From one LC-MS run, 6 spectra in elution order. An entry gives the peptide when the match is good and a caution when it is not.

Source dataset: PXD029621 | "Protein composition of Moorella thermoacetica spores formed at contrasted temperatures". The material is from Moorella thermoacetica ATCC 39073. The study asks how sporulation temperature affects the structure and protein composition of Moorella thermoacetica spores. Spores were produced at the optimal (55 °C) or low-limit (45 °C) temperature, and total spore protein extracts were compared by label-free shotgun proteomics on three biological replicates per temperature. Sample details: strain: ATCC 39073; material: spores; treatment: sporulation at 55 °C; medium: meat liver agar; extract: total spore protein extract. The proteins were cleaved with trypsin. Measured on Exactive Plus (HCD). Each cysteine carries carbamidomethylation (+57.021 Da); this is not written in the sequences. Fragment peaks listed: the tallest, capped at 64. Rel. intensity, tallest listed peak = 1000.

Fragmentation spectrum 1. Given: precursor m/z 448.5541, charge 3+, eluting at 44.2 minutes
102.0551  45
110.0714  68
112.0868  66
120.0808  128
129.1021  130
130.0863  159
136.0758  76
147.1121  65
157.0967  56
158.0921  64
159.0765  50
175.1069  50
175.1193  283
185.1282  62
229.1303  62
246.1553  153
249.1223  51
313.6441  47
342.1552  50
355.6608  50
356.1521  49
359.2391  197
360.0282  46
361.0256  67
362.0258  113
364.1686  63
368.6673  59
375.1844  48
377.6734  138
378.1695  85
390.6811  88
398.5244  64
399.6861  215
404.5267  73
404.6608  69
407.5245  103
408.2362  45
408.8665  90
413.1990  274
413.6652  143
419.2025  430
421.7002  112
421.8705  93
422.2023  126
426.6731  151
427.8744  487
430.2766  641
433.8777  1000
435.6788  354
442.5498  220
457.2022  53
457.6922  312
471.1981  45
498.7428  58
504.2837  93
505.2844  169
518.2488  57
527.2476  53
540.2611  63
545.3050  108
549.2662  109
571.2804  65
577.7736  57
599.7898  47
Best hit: TTTSVGLTDALAR with a calcium ion in place of two protons (+37.947 Da) (unlocalised)
Estimated probability: 0.40
Observed mass: 1342.640 Da
Assigned peaks:
102.0551  45 "?"
110.0714  68 "?"
112.0868  66 "imm. R-NH3"
120.0808  128 "?"
129.1021  130 "?"
130.0863  159 "?"
136.0758  76 "?"
147.1121  65 "?"
157.0967  56 "?"
158.0921  64 "y1-NH3"
159.0765  50 "?"
175.1069  50 "a2"
175.1193  283 "y1"
185.1282  62 "?"
229.1303  62 "y2-NH3"
246.1553  153 "y2"
249.1223  51 "?"
313.6441  47 "?"
342.1552  50 "?"
355.6608  50 "?"
356.1521  49 "?"
359.2391  197 "y3"
360.0282  46 "?"
361.0256  67 "?"
362.0258  113 "?"
364.1686  63 "?"
368.6673  59 "?"
375.1844  48 "?"
377.6734  138 "?"
378.1695  85 "?"
390.6811  88 "y7-NH3(2+)"
398.5244  64 "?"
399.6861  215 "?"
404.5267  73 "?"
404.6608  69 "?"
407.5245  103 "?"
408.2362  45 "?"
408.8665  90 "?"
413.1990  274 "?"
413.6652  143 "?"
419.2025  430 "?"
421.7002  112 "?"
421.8705  93 "?"
422.2023  126 "?"
426.6731  151 "?"
427.8744  487 "?"
430.2766  641 "y4"
433.8777  1000 "?"
435.6788  354 "?"
442.5498  220 "parent-H2O(3+)"
457.2022  53 "?"
457.6922  312 "?"
471.1981  45 "?"
498.7428  58 "?"
504.2837  93 "?"
505.2844  169 "?"
518.2488  57 "?"
527.2476  53 "?"
540.2611  63 "?"
545.3050  108 "?"
549.2662  109 "?"
571.2804  65 "y11(2+)"
577.7736  57 "?"
599.7898  47 "?"

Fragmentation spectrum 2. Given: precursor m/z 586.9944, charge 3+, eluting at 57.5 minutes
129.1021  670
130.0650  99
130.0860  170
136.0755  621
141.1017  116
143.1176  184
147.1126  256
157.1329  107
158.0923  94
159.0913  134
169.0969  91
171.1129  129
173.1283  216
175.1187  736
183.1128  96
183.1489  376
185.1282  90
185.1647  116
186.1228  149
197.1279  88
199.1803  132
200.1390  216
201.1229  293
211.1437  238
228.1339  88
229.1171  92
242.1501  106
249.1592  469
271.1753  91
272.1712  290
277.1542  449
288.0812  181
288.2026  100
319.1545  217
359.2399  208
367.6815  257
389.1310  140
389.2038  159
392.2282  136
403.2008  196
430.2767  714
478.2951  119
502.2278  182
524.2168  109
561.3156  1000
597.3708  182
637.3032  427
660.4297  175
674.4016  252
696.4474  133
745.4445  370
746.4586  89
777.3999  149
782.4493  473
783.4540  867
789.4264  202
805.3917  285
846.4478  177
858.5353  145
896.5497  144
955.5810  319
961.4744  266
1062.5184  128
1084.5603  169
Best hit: GKLQGIVTDGDIMAAIR at M+1
Estimated probability: 0.99
Modifications: none; Calculated mass: 1756.9506 Da; Observed mass: 1757.961 Da (M+1 peak); Order not shown by the fragments: G1-K2, L3-I6
Assigned peaks:
129.1021  670 "?"
130.0650  99 "?"
130.0860  170 "?"
136.0755  621 "?"
141.1017  116 "b3-H2O(2+)"
143.1176  184 "?"
147.1126  256 "?"
157.1329  107 "?"
158.0923  94 "y1-NH3"
159.0913  134 "?"
169.0969  91 "b2-NH3"
171.1129  129 "?"
173.1283  216 "?"
175.1187  736 "y1"
183.1128  96 "?"
183.1489  376 "?"
185.1282  90 "?"
185.1647  116 "?"
186.1228  149 "b2"
197.1279  88 "?"
199.1803  132 "?"
200.1390  216 "?"
201.1229  293 "?"
211.1437  238 "?"
228.1339  88 "?"
229.1171  92 "?"
242.1501  106 "?"
249.1592  469 "?"
271.1753  91 "y2-NH3"
272.1712  290 "?"
277.1542  449 "?"
288.0812  181 "DGD internal"
288.2026  100 "y2"
319.1545  217 "?"
359.2399  208 "y3"
367.6815  257 "?"
389.1310  140 "TDGD internal"
389.2038  159 "?"
392.2282  136 "?"
403.2008  196 "?"
430.2767  714 "y4"
478.2951  119 "?"
502.2278  182 "?"
524.2168  109 "?"
561.3156  1000 "y5"
597.3708  182 "b6"
637.3032  427 "?"
660.4297  175 "?"
674.4016  252 "y6"
696.4474  133 "?"
745.4445  370 "?"
746.4586  89 "?"
777.3999  149 "?"
782.4493  473 "?"
783.4540  867 "?"
789.4264  202 "y7"
805.3917  285 "?"
846.4478  177 "y8"
858.5353  145 "?"
896.5497  144 "?"
955.5810  319 "?"
961.4744  266 "y9"
1062.5184  128 "y10"
1084.5603  169 "b11"

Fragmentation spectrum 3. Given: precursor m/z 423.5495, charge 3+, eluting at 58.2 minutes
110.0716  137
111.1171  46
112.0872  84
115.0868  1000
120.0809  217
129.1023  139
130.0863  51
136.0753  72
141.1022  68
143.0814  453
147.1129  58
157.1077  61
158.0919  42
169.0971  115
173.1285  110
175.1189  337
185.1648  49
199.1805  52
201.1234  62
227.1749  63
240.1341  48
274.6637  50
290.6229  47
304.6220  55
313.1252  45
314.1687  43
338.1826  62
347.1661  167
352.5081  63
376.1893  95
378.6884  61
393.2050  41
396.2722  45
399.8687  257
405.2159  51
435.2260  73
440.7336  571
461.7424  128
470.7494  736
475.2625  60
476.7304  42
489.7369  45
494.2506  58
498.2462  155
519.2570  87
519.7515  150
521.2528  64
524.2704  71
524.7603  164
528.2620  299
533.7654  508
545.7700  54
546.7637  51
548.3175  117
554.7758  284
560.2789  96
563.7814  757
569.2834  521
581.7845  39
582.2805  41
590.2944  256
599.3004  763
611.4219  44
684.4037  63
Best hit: no peptide assigned
Observed mass: 1267.627 Da

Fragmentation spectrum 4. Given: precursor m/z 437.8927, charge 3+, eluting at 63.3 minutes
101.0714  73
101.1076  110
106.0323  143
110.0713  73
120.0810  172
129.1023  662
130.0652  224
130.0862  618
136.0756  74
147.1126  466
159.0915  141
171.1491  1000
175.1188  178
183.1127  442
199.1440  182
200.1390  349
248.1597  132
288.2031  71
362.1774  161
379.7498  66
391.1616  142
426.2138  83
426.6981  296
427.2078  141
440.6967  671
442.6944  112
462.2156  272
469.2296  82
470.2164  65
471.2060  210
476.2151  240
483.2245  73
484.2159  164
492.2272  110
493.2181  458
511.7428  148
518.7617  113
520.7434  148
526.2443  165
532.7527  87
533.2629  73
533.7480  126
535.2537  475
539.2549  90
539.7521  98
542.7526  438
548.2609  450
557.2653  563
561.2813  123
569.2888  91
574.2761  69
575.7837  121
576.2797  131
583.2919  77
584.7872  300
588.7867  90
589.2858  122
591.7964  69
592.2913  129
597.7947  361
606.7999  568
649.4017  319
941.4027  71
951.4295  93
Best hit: VVAGWSLEALTK and a calcium ion in place of two protons (+37.947 Da), position not fixed by the fragments
Estimated probability: 0.40
Observed mass: 1310.656 Da
Assigned peaks:
101.0714  73 "?"
101.1076  110 "imm. K"
106.0323  143 "?"
110.0713  73 "?"
120.0810  172 "?"
129.1023  662 "y1-H2O"
130.0652  224 "?"
130.0862  618 "y1-NH3"
136.0756  74 "?"
147.1126  466 "y1"
159.0915  141 "imm. W"
171.1491  1000 "a2"
175.1188  178 "?"
183.1127  442 "?"
199.1440  182 "b2"
200.1390  349 "?"
248.1597  132 "y2"
288.2031  71 "?"
362.1774  161 "?"
379.7498  66 "?"
391.1616  142 "?"
426.2138  83 "?"
426.6981  296 "?"
427.2078  141 "?"
440.6967  671 "?"
442.6944  112 "?"
462.2156  272 "?"
469.2296  82 "?"
470.2164  65 "?"
471.2060  210 "?"
476.2151  240 "?"
483.2245  73 "?"
484.2159  164 "?"
492.2272  110 "?"
493.2181  458 "?"
511.7428  148 "?"
518.7617  113 "?"
520.7434  148 "?"
526.2443  165 "?"
532.7527  87 "?"
533.2629  73 "?"
533.7480  126 "?"
535.2537  475 "?"
539.2549  90 "?"
539.7521  98 "?"
542.7526  438 "?"
548.2609  450 "y10-H2O(2+)"
557.2653  563 "y10(2+)"
561.2813  123 "?"
569.2888  91 "?"
574.2761  69 "?"
575.7837  121 "?"
576.2797  131 "?"
583.2919  77 "?"
584.7872  300 "?"
588.7867  90 "?"
589.2858  122 "?"
591.7964  69 "?"
592.2913  129 "?"
597.7947  361 "y11-H2O(2+)"
606.7999  568 "y11(2+)"
649.4017  319 "?"
941.4027  71 "?"
951.4295  93 "b9"

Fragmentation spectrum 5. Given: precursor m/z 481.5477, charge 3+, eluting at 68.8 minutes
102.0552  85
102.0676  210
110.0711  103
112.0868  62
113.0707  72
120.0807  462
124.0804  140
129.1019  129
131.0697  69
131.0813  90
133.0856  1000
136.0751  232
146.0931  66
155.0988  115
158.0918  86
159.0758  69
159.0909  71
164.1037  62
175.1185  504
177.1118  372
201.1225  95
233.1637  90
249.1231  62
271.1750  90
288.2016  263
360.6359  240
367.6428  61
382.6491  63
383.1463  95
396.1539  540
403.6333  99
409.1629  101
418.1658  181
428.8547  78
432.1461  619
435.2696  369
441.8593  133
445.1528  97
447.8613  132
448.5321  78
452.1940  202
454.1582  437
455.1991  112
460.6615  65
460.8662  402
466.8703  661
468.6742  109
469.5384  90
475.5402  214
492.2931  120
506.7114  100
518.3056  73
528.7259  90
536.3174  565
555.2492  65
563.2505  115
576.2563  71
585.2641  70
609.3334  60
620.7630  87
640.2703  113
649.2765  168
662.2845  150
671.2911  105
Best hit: TGDIFGYDTFLR with a calcium ion in place of two protons (+37.947 Da); the site is not settled
Estimated probability: 0.90
Observed mass: 1441.621 Da
Assigned peaks:
102.0552  85 "?"
102.0676  210 "?"
110.0711  103 "?"
112.0868  62 "imm. R-NH3"
113.0707  72 "?"
120.0807  462 "imm. F"
124.0804  140 "?"
129.1019  129 "?"
131.0697  69 "?"
131.0813  90 "a2"
133.0856  1000 "?"
136.0751  232 "imm. Y"
146.0931  66 "?"
155.0988  115 "?"
158.0918  86 "y1-NH3"
159.0758  69 "b2"
159.0909  71 "?"
164.1037  62 "?"
175.1185  504 "y1"
177.1118  372 "?"
201.1225  95 "?"
233.1637  90 "?"
249.1231  62 "?"
271.1750  90 "y2-NH3"
288.2016  263 "y2"
360.6359  240 "?"
367.6428  61 "?"
382.6491  63 "?"
383.1463  95 "?"
396.1539  540 "?"
403.6333  99 "?"
409.1629  101 "?"
418.1658  181 "y6-NH3(2+)"
428.8547  78 "y10(3+)"
432.1461  619 "?"
435.2696  369 "y3"
441.8593  133 "?"
445.1528  97 "?"
447.8613  132 "y11(3+)"
448.5321  78 "?"
452.1940  202 "?"
454.1582  437 "?"
455.1991  112 "?"
460.6615  65 "?"
460.8662  402 "?"
466.8703  661 "?"
468.6742  109 "?"
469.5384  90 "?"
475.5402  214 "parent-H2O(3+)"
492.2931  120 "?"
506.7114  100 "?"
518.3056  73 "y4-H2O"
528.7259  90 "y8(2+)"
536.3174  565 "y4"
555.2492  65 "?"
563.2505  115 "?"
576.2563  71 "y9-H2O(2+)"
585.2641  70 "y9(2+)"
609.3334  60 "?"
620.7630  87 "?"
640.2703  113 "?"
649.2765  168 "?"
662.2845  150 "y11-H2O(2+)"
671.2911  105 "y11(2+)"

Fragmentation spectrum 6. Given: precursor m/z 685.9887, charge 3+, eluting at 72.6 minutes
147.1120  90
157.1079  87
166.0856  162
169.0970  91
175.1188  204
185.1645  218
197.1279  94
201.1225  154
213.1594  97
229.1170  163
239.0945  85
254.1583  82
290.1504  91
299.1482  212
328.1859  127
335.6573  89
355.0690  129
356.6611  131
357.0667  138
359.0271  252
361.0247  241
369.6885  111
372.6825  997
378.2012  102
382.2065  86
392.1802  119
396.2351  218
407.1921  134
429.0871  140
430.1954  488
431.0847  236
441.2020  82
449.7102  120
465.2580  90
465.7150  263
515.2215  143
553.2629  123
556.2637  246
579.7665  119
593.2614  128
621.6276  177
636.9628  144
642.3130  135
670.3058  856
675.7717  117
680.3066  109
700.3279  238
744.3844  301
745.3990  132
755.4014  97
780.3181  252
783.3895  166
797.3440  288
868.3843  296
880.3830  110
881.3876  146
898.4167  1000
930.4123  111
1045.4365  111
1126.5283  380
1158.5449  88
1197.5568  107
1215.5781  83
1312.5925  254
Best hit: RPAACNIDIDADGVITGLF, carrying a calcium ion in place of two protons (+37.947 Da) at an undetermined site
Estimated probability: 0.90
Observed mass: 2054.944 Da
Assigned peaks:
147.1120  90 "?"
157.1079  87 "?"
166.0856  162 "y1"
169.0970  91 "?"
175.1188  204 "?"
185.1645  218 "?"
197.1279  94 "?"
201.1225  154 "?"
213.1594  97 "?"
229.1170  163 "?"
239.0945  85 "?"
254.1583  82 "b2"
290.1504  91 "?"
299.1482  212 "?"
328.1859  127 "?"
335.6573  89 "b6(2+)"
355.0690  129 "?"
356.6611  131 "?"
357.0667  138 "?"
359.0271  252 "?"
361.0247  241 "?"
369.6885  111 "?"
372.6825  997 "?"
378.2012  102 "?"
382.2065  86 "?"
392.1802  119 "?"
396.2351  218 "b4"
407.1921  134 "?"
429.0871  140 "?"
430.1954  488 "?"
431.0847  236 "?"
441.2020  82 "b8-NH3(2+)"
449.7102  120 "b8(2+)"
465.2580  90 "?"
465.7150  263 "?"
515.2215  143 "?"
553.2629  123 "?"
556.2637  246 "b5"
579.7665  119 "?"
593.2614  128 "?"
621.6276  177 "?"
636.9628  144 "?"
642.3130  135 "a6"
670.3058  856 "b6"
675.7717  117 "b12(2+)"
680.3066  109 "parent-NH3(3+)"
700.3279  238 "?"
744.3844  301 "?"
745.3990  132 "?"
755.4014  97 "?"
780.3181  252 "?"
783.3895  166 "b7"
797.3440  288 "?"
868.3843  296 "?"
880.3830  110 "b17-H2O(2+)"
881.3876  146 "b8-NH3"
898.4167  1000 "b8"
930.4123  111 "y9"
1045.4365  111 "y10"
1126.5283  380 "b10"
1158.5449  88 "y11"
1197.5568  107 "b11"
1215.5781  83 "?"
1312.5925  254 "?"